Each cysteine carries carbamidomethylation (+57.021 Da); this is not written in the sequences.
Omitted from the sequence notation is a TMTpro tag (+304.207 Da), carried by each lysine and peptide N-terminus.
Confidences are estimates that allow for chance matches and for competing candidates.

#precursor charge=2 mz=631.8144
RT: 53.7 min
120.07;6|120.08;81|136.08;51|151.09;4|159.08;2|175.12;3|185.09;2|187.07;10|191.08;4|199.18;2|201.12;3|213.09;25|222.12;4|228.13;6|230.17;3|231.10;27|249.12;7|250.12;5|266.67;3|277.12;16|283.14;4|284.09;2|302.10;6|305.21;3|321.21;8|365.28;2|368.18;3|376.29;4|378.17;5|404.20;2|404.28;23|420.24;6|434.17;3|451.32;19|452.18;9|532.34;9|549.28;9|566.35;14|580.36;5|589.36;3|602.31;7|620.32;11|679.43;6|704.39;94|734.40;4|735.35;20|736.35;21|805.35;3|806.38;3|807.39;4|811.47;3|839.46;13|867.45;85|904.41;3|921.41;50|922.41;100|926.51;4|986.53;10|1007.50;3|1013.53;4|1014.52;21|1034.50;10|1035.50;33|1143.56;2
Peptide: VQGDYFET 99%
Mods: only the fixed ones
Chemical formula: C51[13C]7H84N10[15N]2O19
Calculated monoisotopic mass: 1261.6151 Da
Intensity explained: 50%
Bonds covered: 7 of 7
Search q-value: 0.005
Organism: Mus musculus
Cleavage: one end was not made by the enzyme
Fragment assignments:
| m/z | ion |
|---|---|
| 120.07 | y1+ |
| 404.28 | b1+ |
| 532.34 | b2+ |
| 589.36 | b3+ |
| 704.39 | b4+ |
| 867.45 | b5+ |
| 1014.52 | b6+ |
| 1143.56 | b7+ |
| 231.10 | y2-H2O+ |
| 378.17 | y3-H2O+ |
| 376.29 | a1+ |
| 839.46 | a5+ |
| 986.53 | a6+ |
| 249.12 | internal FE-CO |
| 277.12 | internal FE |
| 120.08 | immonium F |
| 136.08 | immonium Y |
| 305.21 | intact tag |

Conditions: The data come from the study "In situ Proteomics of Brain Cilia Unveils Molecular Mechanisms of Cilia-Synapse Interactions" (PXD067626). This sample is of Mus musculus origin. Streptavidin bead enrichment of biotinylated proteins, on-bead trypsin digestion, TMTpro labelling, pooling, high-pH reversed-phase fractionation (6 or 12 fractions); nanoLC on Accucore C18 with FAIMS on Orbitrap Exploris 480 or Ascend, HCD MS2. Sample conditions: extract: streptavidin-enriched biotinylated proteins; fraction: fraction 1. Proteins were digested with trypsin. Precursor fragmentation: HCD.